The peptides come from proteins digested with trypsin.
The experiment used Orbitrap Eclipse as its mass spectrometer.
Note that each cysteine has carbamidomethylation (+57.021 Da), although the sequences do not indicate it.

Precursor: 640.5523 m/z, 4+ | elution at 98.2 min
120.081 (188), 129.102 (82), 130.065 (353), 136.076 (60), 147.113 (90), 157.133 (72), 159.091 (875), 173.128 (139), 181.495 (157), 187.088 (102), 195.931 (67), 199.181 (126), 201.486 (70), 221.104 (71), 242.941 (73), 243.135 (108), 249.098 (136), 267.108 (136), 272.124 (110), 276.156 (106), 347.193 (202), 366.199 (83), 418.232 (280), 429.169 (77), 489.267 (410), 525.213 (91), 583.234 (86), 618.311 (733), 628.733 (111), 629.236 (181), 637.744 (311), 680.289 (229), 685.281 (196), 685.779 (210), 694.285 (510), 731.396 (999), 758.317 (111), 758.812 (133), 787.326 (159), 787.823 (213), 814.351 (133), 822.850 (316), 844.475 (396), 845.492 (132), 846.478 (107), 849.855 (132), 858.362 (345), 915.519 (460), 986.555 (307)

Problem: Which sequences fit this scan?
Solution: {"EHEEKEM[Oxidation]ACNIWAALLEAAAEK": 0.99}

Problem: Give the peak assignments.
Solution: 731.396 [y(7)+], 159.091 [W immonium], 618.311 [y(6)+], 694.285 [b(11)++], 915.519 [y(9)+], 489.267 [y(5)+], 844.475 [y(8)+], 858.362 [b(14)++], 822.850 [b(13)++], 637.744 [b(10)++], 986.555 [y(10)+], 418.232 [y(4)+], 787.823 [b(12)++ iso1], 685.779 [b(11)-NH3++], 347.193 [y(3)+], 685.281 [b(11)-H2O++], 629.236 [b(10)-NH3++], 787.326 [b(12)++], 249.098 [b(2)-H2O+], 267.108 [b(2)+], 849.855 [b(14)-NH3++], 628.733 [b(10)-H2O++], 272.124 [EAA internal], 243.135 [LE internal], 276.156 [y(2)+], 525.213 [b(12)+++], 147.113 [y(1)+], 366.199 [y(7)++], 129.102 [y(1)-H2O+]

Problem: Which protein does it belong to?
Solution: Transmembrane protein (TGME49_241240, S8GFM4), residues 144 to 165.

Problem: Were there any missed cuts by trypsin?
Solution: n = 1; after K5.